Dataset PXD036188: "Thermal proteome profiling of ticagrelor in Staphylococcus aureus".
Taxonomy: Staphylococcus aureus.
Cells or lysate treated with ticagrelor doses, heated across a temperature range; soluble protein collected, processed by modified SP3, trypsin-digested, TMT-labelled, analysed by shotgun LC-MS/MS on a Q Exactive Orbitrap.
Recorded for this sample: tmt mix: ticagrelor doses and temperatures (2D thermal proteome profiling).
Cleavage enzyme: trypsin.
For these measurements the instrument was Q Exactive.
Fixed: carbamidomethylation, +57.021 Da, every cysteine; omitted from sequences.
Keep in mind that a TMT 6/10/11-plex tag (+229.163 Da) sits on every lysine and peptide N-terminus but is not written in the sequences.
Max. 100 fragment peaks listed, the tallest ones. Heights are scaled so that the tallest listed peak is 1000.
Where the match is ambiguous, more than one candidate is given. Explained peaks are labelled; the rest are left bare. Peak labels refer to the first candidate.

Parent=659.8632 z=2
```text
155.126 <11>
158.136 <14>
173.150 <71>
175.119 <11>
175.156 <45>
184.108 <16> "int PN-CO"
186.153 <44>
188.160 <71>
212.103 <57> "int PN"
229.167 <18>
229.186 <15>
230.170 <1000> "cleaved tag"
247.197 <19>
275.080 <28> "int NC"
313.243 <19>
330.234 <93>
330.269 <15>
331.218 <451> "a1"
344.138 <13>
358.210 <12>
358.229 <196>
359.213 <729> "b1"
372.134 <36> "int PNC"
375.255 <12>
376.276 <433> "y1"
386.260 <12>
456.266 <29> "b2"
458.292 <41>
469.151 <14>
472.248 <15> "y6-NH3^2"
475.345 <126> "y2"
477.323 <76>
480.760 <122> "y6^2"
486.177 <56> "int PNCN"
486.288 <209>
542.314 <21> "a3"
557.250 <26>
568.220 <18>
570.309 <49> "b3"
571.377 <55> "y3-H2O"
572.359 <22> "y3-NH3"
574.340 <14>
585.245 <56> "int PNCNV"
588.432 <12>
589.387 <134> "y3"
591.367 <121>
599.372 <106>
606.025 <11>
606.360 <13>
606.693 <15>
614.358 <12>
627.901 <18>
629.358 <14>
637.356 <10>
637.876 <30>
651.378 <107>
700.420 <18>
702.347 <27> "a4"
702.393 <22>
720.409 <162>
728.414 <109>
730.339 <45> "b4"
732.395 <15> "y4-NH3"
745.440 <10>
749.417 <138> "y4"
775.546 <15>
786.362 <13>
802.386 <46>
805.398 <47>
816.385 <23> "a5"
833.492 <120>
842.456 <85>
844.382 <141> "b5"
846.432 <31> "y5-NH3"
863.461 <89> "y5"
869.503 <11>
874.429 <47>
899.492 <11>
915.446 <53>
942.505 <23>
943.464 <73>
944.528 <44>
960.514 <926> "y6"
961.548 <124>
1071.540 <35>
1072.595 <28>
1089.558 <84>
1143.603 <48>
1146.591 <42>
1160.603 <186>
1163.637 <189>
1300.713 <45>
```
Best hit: EPNCNVK [99%]
Elemental formula: C50[13C]8H97N13[15N]2O17S; Precursor mass error: +0.1 ppm; Share of listed intensity explained: 60%; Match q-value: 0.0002; From protein: Small ribosomal subunit biogenesis GTPase RsgA (rsgA, P67681); Position in protein: 255-261; Neutral mass: 1317.712 Da; Order not fixed by the main ion series: none